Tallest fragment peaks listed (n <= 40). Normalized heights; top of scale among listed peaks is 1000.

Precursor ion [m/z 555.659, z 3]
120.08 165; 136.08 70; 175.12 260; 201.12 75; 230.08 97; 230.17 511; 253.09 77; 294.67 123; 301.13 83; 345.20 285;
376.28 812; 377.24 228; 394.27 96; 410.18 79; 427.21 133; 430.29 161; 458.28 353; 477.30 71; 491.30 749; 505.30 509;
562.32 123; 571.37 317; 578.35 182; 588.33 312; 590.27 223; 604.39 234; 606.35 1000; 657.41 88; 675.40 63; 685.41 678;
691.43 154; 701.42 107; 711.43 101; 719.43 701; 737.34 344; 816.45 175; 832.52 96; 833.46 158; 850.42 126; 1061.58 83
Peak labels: 376.28: y1 +K(tmt) | 491.30: y2 +D | 604.39: y3 +L | 833.46: y5 +ND | 377.24: b1 +(tmt)-F | 505.30: b2 +Q | 606.35: b3 +T | 719.43: b4 +L | 832.52: b5 +I | 1061.58: b7 +ND | 588.33: b3-H2O | 701.42: b4-H2O | 477.30: a2 | 578.35: a3 | 691.43: a4 | 230.08: int(ND) | 120.08: immonium F | 230.17: cleaved tag
Putative peptide: (tmt)-FQTLINDLDK(tmt) (prob. 99%)
Explained intensity: 60%; Bond coverage: 8 of 9; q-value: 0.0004; Taxon: Homo sapiens; Order not shown by the fragments: N6-D7
Probable co-eluting peptide: (tmt)-DIINMLFYHDR (3+, m/z 555.96): 175.12: y1 | 427.21: y3 | 458.28: b2 | 571.37: b3 | 590.27: y4 | 685.41: b4 | 737.34: y5 | 816.45: b5 | 850.42: y6

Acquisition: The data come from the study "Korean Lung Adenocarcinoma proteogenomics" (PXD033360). This one is from Homo sapiens. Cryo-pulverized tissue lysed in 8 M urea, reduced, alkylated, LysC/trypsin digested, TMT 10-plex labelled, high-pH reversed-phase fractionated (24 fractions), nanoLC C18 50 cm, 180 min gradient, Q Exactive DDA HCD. The sample: material: lung tissue; clinical group: never-smoker lung adenocarcinoma without EGFR or ALK alteration; extract: tryptic peptides, high-pH reversed-phase fraction, global proteome; fraction: 11. Protease for the digest: trypsin. Instrument: Q Exactive, HCD.